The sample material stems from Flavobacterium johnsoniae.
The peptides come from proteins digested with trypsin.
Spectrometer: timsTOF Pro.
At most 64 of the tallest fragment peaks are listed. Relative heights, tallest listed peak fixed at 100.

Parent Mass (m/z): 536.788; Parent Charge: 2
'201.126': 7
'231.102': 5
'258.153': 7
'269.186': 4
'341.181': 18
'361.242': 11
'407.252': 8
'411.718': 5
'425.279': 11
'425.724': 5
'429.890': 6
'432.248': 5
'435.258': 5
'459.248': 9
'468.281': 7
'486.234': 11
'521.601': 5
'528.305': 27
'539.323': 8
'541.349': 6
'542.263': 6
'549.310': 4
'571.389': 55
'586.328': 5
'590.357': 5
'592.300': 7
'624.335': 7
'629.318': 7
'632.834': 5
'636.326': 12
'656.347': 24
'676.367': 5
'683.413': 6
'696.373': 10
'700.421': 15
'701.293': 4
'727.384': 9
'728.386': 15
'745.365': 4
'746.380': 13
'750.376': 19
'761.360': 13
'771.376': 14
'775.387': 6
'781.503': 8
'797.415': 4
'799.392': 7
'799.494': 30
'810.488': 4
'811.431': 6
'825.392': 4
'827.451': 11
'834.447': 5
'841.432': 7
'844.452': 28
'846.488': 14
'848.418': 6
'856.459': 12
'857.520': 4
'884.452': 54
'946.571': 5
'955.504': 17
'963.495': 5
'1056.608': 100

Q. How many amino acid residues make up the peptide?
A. The peptide is 10 residues long.

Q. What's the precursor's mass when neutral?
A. Subtract 1.00728 from the m/z and multiply the result by 2: 1071.561 Da.

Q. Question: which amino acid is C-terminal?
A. The residue is valine (V).

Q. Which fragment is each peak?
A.
  528.305 y5
  844.452 y8
  771.376 b7
  884.452 b8
  955.504 b9
  201.126 a2
  856.459 a8

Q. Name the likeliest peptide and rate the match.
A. DLGMKPELAV
Chance of being right: 0.99

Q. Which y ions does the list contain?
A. y5 and y8.

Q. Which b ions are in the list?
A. b7, b8 and b9.

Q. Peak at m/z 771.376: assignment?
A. The ion observed at m/z 771.376 is b7. It represents the first 7 residues (DLGMKPE), charge 1+.

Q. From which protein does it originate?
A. Linoleoyl-CoA desaturase (SAMN05444388_101159, A0A1M6RM28), residues 356 to 365.